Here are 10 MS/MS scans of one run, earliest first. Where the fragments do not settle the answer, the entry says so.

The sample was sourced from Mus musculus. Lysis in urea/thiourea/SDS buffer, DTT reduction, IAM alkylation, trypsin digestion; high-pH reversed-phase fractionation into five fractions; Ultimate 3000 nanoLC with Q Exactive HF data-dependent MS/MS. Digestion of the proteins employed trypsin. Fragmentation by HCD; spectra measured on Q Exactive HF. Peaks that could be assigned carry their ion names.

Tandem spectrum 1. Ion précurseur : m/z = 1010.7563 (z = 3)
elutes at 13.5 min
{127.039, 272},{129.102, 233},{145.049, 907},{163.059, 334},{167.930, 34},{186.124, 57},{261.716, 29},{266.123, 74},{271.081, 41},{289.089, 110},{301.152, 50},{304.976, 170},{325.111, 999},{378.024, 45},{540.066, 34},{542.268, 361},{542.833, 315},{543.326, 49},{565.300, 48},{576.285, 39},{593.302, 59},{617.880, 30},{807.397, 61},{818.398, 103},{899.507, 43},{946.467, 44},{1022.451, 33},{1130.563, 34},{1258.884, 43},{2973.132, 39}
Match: unidentified
Precursor neutral mass: 3029.247 Da

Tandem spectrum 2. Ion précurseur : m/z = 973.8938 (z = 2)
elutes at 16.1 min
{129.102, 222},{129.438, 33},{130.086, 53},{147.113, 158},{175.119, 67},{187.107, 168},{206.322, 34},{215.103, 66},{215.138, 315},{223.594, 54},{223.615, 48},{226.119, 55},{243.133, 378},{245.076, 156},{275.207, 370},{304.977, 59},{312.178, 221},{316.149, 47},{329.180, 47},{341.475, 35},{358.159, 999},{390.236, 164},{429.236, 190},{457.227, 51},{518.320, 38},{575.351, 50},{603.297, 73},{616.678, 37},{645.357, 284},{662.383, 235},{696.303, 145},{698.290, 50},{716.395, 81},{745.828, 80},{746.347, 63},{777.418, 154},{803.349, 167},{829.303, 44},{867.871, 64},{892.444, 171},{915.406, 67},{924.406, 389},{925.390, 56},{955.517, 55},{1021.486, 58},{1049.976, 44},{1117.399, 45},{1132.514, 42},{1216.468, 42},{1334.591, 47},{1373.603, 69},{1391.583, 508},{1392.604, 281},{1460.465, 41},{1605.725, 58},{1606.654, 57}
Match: none found
Precursor neutral mass: 1945.773 Da

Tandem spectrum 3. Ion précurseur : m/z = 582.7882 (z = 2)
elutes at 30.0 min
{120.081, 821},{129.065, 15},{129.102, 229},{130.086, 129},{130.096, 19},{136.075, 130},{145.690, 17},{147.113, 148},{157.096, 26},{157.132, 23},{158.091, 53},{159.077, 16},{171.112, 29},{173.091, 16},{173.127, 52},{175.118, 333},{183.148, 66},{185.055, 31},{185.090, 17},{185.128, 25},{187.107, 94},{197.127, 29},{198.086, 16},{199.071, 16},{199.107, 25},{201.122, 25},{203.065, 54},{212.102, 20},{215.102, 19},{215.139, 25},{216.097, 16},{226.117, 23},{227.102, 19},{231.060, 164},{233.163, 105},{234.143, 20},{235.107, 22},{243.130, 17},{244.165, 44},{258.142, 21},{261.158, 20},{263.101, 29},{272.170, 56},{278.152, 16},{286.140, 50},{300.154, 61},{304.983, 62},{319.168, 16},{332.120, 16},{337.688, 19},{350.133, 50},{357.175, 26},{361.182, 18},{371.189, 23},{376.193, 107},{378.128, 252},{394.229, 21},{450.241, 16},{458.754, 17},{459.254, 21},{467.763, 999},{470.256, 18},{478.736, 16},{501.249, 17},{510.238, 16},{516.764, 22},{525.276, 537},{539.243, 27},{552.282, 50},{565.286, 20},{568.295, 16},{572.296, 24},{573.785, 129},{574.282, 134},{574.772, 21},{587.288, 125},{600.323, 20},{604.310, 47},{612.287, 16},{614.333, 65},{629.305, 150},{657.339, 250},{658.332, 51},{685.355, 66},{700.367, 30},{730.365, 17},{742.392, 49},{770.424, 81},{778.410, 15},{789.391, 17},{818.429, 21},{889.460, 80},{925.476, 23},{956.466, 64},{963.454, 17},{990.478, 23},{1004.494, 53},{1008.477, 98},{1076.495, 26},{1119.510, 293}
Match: no reliable match
Precursor neutral mass: 1163.562 Da

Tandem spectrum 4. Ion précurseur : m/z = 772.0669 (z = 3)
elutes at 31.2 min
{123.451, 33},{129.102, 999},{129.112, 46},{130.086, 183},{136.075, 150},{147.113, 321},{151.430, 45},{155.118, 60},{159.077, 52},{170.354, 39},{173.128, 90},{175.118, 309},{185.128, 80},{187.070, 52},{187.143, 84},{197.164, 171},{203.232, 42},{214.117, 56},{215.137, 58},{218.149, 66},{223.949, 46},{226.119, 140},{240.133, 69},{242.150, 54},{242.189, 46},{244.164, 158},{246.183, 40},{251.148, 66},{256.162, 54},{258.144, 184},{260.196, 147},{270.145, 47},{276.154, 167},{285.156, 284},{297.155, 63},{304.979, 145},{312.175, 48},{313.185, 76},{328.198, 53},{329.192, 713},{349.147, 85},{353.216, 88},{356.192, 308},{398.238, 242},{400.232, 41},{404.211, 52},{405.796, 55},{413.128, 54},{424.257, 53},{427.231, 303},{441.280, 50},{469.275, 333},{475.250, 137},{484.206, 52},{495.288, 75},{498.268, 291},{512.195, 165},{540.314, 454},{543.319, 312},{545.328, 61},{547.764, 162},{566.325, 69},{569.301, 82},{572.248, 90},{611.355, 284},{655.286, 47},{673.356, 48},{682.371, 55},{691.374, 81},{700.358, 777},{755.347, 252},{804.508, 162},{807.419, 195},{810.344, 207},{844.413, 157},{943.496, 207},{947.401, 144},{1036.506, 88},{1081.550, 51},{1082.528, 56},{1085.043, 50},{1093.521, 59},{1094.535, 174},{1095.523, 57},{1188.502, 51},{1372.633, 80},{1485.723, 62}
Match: no peptide assigned
Precursor neutral mass: 2313.179 Da

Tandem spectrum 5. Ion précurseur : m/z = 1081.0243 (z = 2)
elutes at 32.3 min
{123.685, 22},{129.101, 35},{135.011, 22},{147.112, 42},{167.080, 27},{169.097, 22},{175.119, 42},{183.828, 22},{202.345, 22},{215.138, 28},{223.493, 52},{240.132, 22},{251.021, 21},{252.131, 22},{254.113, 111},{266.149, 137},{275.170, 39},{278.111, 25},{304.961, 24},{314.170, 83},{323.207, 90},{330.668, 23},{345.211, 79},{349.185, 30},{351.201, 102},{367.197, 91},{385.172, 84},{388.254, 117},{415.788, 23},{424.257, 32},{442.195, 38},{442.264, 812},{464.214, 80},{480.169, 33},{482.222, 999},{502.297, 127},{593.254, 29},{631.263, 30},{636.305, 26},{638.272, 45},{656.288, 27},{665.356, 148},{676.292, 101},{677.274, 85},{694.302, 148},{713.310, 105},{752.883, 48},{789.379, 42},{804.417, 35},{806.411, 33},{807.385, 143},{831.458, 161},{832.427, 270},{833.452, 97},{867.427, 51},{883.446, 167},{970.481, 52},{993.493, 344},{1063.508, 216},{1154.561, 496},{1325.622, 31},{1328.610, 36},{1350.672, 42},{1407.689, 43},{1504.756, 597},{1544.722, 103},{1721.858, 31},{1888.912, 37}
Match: no confident match
Precursor neutral mass: 2160.034 Da

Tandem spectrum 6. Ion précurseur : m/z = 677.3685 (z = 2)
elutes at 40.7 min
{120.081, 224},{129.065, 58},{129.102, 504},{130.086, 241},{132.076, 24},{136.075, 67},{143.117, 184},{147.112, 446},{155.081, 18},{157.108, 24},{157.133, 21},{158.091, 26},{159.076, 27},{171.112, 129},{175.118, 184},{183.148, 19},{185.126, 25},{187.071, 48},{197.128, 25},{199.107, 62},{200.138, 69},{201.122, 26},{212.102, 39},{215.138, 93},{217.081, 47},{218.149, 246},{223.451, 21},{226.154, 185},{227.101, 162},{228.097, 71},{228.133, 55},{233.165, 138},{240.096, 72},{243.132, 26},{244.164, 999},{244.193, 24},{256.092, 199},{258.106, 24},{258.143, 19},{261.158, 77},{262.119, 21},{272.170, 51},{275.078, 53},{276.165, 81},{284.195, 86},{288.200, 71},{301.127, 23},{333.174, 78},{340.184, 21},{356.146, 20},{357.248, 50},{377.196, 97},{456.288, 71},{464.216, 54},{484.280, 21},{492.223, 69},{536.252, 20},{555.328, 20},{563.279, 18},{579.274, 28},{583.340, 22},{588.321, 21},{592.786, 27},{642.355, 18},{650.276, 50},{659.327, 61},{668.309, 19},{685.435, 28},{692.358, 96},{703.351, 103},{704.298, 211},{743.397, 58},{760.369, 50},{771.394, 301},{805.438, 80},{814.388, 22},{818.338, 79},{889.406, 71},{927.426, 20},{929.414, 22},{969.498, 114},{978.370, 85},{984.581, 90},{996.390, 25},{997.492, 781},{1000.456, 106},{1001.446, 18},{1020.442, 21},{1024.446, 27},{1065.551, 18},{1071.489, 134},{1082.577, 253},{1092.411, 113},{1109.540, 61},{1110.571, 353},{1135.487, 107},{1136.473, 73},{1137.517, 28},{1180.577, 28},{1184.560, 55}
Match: no reliable match
Precursor neutral mass: 1352.722 Da
A peptide near this m/z would explain some peaks: RGGGFLDGEMDAK/2 at m/z 676.81, with y1 147.112, y2 218.149, y3 333.174, y4 464.216, b6 588.321, b7 703.351, b8 760.369, b11 1135.487

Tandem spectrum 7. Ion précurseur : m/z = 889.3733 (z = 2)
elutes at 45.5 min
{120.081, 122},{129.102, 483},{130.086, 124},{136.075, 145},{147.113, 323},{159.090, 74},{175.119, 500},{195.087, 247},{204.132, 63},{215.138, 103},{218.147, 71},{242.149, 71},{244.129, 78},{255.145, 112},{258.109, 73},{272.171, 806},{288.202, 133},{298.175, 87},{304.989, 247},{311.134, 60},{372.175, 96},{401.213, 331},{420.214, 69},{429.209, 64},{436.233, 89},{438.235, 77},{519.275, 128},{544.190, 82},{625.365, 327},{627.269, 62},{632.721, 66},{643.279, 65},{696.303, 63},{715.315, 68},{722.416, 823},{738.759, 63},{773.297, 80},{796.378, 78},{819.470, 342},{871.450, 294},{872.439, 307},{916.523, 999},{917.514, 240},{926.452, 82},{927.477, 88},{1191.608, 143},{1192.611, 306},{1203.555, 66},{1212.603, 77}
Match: no reliable match
Precursor neutral mass: 1776.732 Da

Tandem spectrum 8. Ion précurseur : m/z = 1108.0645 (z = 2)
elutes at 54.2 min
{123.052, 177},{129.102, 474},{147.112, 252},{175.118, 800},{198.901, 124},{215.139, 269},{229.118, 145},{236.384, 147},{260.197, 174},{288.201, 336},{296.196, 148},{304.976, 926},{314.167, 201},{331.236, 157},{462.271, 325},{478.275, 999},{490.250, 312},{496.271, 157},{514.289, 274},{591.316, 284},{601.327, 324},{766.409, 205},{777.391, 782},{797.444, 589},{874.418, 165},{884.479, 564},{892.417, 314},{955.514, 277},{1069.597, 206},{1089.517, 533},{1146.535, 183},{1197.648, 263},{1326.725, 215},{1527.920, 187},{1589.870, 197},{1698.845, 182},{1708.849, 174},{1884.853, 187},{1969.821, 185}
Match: no confident match
Precursor neutral mass: 2214.114 Da

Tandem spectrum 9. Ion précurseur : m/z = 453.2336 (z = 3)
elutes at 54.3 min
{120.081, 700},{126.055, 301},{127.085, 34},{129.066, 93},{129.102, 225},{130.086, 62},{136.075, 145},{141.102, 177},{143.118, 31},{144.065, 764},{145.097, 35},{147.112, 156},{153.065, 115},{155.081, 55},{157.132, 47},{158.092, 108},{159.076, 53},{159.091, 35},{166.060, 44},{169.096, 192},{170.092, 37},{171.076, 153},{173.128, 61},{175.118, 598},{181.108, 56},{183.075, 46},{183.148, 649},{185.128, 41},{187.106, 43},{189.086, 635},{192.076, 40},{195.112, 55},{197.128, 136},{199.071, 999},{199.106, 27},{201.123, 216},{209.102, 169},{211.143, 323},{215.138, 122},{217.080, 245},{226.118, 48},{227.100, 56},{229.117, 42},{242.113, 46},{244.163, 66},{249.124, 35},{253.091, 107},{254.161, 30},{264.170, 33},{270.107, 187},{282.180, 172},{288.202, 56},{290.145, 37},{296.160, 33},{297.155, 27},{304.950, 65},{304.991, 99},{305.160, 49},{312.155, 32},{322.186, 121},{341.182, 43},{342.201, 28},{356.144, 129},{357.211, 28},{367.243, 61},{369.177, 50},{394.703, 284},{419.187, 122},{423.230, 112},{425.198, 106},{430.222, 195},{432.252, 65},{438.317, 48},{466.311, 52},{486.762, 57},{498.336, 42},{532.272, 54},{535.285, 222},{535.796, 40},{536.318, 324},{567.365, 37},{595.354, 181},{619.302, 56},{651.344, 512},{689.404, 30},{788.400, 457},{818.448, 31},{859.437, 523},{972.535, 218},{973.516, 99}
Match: not identified
Precursor neutral mass: 1356.679 Da

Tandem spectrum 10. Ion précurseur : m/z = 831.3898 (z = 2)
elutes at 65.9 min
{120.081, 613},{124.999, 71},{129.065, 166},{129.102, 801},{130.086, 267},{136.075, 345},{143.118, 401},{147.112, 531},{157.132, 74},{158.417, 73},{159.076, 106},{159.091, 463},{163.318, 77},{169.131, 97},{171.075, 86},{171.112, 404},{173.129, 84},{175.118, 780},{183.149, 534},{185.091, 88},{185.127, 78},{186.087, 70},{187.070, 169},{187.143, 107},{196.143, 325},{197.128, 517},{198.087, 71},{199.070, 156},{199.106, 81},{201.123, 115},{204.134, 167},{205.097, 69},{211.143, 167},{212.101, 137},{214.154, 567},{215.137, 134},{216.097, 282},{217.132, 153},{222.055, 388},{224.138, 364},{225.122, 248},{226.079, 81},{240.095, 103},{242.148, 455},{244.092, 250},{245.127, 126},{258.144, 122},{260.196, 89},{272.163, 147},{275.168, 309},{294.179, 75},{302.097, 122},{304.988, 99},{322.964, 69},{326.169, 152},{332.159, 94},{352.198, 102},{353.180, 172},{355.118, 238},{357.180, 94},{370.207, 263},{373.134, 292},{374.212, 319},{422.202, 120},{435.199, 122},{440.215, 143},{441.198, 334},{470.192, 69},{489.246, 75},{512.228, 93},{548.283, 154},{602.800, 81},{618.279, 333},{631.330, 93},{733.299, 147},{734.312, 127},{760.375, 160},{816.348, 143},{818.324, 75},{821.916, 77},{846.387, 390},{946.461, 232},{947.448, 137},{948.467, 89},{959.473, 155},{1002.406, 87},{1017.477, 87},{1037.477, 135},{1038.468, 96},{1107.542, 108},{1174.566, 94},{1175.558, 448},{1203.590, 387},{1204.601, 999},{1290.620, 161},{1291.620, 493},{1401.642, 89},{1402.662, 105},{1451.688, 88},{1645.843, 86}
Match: no reliable match
Precursor neutral mass: 1660.765 Da